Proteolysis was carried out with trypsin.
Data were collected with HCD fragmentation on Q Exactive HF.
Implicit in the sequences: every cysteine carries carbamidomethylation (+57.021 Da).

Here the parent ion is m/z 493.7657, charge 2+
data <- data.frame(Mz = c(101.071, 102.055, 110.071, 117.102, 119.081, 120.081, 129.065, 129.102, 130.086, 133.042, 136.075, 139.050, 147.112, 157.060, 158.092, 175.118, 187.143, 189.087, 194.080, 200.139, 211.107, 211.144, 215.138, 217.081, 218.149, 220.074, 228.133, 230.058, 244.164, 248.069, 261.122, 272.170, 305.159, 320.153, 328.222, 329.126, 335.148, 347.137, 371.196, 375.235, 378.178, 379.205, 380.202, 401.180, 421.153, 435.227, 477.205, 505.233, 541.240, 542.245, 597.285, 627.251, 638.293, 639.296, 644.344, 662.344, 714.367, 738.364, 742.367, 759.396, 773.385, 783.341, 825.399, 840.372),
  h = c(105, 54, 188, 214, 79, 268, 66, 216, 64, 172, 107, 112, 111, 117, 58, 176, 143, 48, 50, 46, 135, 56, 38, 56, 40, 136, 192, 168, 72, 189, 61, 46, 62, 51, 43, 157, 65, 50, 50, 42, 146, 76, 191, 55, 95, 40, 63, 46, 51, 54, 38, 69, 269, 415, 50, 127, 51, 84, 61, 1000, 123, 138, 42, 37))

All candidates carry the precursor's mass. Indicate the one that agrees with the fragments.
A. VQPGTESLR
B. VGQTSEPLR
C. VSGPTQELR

A fits best. b and y ions matched to peaks: 6 for A, 1 for B and 1 for C.

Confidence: probable
Peak identities: y1 = 175.118, y3 = 375.235, y6 = 662.344, y7 = 759.396, y7++ = 380.202, b2 = 228.133, y1-NH3 = 158.092, y7-NH3 = 742.367, y7-H2O++ = 371.196, y8-H2O++ = 435.227, b2-NH3 = 211.107, a2 = 200.139, imm(Q) = 101.071, imm(E) = 102.055